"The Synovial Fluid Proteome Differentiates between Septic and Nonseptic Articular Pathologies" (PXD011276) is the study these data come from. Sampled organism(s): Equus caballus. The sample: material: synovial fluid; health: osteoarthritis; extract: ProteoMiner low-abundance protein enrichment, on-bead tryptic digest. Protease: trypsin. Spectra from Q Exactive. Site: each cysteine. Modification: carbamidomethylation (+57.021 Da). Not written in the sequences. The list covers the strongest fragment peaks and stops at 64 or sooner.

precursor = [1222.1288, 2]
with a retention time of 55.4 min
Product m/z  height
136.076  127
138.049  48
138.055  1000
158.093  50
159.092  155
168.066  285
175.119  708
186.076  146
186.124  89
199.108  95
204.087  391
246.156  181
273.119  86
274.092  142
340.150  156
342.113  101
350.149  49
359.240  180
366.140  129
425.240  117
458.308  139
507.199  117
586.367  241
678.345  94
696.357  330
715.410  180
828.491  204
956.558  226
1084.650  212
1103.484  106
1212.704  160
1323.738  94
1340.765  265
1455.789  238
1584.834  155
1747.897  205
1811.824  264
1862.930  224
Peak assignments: 136.076 is imm Y; 158.093 is y1-NH3; 175.119 is y1; 246.156 is y2; 340.150 is b3; 359.240 is y3; 458.308 is y4; 586.367 is y5; 678.345 is b6-H2O; 696.357 is b6; 715.410 is y6; 828.491 is y7; 956.558 is y8; 1084.650 is y9; 1103.484 is b9; 1212.704 is y10; 1323.738 is y11-NH3; 1340.765 is y11; 1455.789 is y12; 1584.834 is y13; 1747.897 is y14; 1862.930 is y15
Hits:
1. (pyro)-QIDLKDYEDQQKQLEQVIAR (confidence 99%)
Modified residues: cyclisation to pyroglutamate on the N-terminus | Elemental formula: C106H171N29O37 | Theoretical neutral mass: 2442.2391 Da | Mass error: +1.6 ppm | Matched intensity: 58% | Bonds covered: 16 of 19 | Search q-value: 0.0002 | Observed mass: 2442.243 Da